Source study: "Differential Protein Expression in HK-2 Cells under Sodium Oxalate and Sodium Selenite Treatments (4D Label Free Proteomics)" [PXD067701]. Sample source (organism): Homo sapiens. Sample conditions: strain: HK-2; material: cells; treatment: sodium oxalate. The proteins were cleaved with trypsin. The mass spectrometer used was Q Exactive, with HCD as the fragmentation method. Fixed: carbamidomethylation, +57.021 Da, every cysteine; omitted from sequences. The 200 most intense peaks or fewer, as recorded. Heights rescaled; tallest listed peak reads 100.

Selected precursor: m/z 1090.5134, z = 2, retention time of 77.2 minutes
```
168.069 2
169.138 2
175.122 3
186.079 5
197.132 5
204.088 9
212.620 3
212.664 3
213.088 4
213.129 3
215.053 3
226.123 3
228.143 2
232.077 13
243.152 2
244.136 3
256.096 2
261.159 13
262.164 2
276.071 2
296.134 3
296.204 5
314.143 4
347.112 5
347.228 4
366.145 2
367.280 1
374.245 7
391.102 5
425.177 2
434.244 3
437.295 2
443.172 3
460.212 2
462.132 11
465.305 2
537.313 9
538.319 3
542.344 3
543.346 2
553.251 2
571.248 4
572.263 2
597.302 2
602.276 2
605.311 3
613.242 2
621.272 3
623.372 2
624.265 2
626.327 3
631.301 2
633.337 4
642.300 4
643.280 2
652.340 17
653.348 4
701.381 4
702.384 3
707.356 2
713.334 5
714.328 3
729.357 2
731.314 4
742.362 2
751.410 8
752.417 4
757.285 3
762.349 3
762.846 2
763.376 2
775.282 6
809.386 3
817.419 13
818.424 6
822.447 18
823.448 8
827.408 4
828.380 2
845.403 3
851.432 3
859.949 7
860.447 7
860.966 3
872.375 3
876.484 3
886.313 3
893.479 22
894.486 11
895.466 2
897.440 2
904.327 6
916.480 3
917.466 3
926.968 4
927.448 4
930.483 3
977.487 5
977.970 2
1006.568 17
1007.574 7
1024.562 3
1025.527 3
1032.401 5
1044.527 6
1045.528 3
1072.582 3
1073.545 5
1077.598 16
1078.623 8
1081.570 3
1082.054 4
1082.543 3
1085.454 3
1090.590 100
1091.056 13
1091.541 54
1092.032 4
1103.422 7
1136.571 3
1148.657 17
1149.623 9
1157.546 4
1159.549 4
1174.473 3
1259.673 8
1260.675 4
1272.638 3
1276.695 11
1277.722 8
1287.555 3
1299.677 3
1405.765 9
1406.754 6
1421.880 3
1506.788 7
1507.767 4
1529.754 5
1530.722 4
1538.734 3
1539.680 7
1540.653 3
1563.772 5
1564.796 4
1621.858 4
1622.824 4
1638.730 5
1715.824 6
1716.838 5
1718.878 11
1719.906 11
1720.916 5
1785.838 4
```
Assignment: ACDDPDTEQAALAAVDYINK, near certain
Elemental formula: C91H142N24O36S
Theoretical neutral mass: 2178.9739 Da
Mass error: +17.6 ppm
Matched intensity: 34%
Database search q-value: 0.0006
Taxon: Bos taurus
Measured neutral mass: 2179.012 Da
Cleavage: one end was not made by the enzyme
Stretches of unproven order: A1-C2, P5-D6, N19-K20
Matched peaks:
ion	m/z
b2	232.08
y2-NH3	244.14
y2	261.16
y2 iso1	262.16
b3	347.11
y3	374.25
b4	462.13
y4	537.31
y4 iso1	538.32
y5	652.34
y5 iso1	653.35
y6	751.41
y6 iso1	752.42
y7	822.45
y7 iso1	823.45
y16-NH3²⁺	851.43
y16²⁺	859.95
y16²⁺ iso1	860.45
b8-H2O	886.31
y8	893.48
y8 iso1	894.49
b8	904.33
y17²⁺	917.47
y9	1006.57
y9 iso1	1007.57
y10	1077.60
b10	1103.42
y11	1148.66
y12-NH3	1259.67
y12-NH3 iso1	1260.68
y12	1276.70
b12	1287.56
y13	1405.77
y14	1506.79
y16	1718.88